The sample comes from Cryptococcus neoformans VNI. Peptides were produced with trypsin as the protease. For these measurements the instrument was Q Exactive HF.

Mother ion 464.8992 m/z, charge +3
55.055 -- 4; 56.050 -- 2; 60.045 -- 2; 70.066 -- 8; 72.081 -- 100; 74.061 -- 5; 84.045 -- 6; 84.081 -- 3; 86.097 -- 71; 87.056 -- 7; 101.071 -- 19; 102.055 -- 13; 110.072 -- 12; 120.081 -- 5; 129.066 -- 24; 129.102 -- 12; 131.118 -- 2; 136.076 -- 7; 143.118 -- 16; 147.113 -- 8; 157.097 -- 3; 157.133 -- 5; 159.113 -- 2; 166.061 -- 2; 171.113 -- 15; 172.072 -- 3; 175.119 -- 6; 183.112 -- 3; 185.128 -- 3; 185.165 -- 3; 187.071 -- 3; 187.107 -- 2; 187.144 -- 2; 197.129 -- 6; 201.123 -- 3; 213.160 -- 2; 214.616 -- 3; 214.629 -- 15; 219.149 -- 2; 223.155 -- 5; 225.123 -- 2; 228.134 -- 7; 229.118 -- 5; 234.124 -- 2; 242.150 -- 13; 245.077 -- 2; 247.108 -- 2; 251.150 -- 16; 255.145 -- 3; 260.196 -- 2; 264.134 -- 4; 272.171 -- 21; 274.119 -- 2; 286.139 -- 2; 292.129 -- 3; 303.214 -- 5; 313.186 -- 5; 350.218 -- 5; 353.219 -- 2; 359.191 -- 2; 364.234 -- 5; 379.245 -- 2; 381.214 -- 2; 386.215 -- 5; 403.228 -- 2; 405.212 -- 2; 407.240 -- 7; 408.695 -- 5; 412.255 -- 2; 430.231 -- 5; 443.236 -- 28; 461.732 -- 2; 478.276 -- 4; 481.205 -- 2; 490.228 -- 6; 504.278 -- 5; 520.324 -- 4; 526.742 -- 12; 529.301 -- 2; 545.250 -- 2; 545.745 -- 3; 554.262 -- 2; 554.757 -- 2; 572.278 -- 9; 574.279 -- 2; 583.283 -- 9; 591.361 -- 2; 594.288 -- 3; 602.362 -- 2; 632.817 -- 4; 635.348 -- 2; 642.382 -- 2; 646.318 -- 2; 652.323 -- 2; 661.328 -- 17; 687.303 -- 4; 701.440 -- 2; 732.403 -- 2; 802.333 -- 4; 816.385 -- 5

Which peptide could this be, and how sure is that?
AGVLHIDDEGNPR
Confidence: 0.99

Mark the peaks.
Imm-P 70.07 | Imm-V 72.08 | Imm-E-H2O 84.05 | Imm-L/I 86.10 | Imm-N 87.06 | a2+ 101.07 | Imm-E 102.06 | Imm-H 110.07 | b2+ 129.07 | internal-GV-CO 129.10 | internal-GV 157.10 | internal-GN 172.07 | y1+ 175.12 | internal-VL-CO 185.17 | internal-EG 187.07 | internal-ID-CO 201.12 | internal-VL 213.16 | internal-LH-CO 223.16 | b3+ 228.13 | internal-ID 229.12 | internal-DE 245.08 | internal-LH 251.15 | y2-NH3+ 255.15 | y2+ 272.17 | internal-VLH 350.22 | internal-LHI 364.23 | y3+ 386.22 | internal-GVLH 407.24 | y4+ 443.24 | b5+ 478.28 | internal-HIDD 481.21 | y9++ 526.74 | y5-H2O+ 554.26 | y5+ 572.28 | y10-H2O++ 574.28 | y10++ 583.28 | b6+ 591.36 | y11++ 632.82 | y12-H2O++ 652.32 | y12++ 661.33 | y6+ 687.30 | y7+ 802.33

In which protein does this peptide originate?
HIV Tat-specific factor 1 (CNAG_06670, J9VW93), residues 173 to 185.